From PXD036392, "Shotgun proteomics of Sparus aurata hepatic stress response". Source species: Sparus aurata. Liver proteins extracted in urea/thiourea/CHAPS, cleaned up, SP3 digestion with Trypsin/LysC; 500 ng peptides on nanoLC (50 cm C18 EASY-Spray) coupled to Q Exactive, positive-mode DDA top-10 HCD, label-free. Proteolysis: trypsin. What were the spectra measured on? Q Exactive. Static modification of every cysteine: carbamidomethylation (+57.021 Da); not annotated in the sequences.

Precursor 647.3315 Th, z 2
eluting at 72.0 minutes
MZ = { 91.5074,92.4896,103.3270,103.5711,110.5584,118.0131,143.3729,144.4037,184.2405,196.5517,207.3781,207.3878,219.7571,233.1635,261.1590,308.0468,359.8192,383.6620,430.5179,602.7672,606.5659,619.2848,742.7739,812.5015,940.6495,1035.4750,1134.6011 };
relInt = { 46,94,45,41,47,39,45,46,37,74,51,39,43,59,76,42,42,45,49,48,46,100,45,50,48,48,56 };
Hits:
1. IFLVSDPCQSK - toss-up, 60%
Neutral mass: 1292.648 Da
What each peak is:
- 619.28: y5+
- 261.16: b2+
- 233.16: a2+